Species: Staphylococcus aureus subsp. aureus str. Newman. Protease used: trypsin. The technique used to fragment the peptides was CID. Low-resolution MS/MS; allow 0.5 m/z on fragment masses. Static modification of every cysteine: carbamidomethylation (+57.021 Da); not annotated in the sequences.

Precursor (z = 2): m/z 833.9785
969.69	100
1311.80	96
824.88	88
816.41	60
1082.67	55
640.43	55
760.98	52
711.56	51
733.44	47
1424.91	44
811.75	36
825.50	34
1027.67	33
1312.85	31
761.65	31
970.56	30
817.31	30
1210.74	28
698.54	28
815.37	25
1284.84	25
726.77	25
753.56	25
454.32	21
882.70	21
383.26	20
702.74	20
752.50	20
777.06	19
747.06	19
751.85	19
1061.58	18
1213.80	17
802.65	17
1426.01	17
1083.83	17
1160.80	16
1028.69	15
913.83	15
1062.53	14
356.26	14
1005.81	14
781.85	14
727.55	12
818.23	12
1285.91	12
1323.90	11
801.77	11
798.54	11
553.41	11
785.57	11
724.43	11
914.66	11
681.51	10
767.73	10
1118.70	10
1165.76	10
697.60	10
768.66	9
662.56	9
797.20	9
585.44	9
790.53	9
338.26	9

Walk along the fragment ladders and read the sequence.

The neutral mass is 1665.942 Da for the 2+ precursor at m/z 833.9785.

y-ion ladder, read starting at the C-terminus, from H2O plus a proton (19.018):
y? 383.26: +364.24 = an unread stretch
y? 454.32: +71.06 = A
y? 553.41: +99.09 = V
y? 640.43: +87.02 = S
y? 753.56: +113.13 = L/I
y? 882.70: +129.14 = E
y? 969.69: +86.99 = S
y? 1082.67: +112.98 = L/I
y? 1210.74: +128.07 = K/Q
y? 1311.80: +101.06 = T
y? 1424.91: +113.11 = L/I
Last y ion to MH+: 242.04 = a mass that would fit E + L/I, or K/Q + N

We read the b series from the N-terminus, starting from a proton (1.007):
b? 356.26: +355.25 = an unread stretch
b? 585.44: +229.18 = a mass that would fit D + N, or K/Q + T
b? 698.54: +113.10 = L/I
b? 785.57: +87.03 = S
b? 1027.67: +242.10 = a mass that would fit E + L/I, or K/Q + N
b? 1213.80: +186.13 = a mass that would fit W, or A + D, or E + G, or S + V
b? 1284.84: +71.04 = A
Spacing between the final b ion and MH+ minus water: 364.10 = an unread stretch

That gives <242.04>LT(K/Q)LSELSVA<364.24>; these steps do not settle the rest. Leu and Ile weigh the same, so both are written L.

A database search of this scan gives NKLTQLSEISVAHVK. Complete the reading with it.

242.04: NK, 242.138 by calculation
364.24: HVK, 364.222 by calculation
The peptide's calculated mass is 1665.941 Da.

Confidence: 0.99
Fragment ions:
- y3, 383.26
- y4, 454.32
- y5, 553.41
- y6, 640.43
- y7, 753.56
- y8, 882.70
- y9, 969.69
- y10, 1082.67
- y11, 1210.74
- y12, 1311.80
- y13, 1424.91
- y14++, 777.06
- b3, 356.26
- b5, 585.44
- b6, 698.54
- b7, 785.57
- b9, 1027.67
- b11, 1213.80
- b12, 1284.84
- b13++, 711.56
- b14++, 760.98
- b3-H2O, 338.26
- b6-NH3, 681.51
- p-H2O++, 824.88
- y9 13C, 970.56
- b9 13C, 1028.69
- y10 13C, 1083.83
- b12 13C, 1285.91
- y12 13C, 1312.85
- y13 13C, 1426.01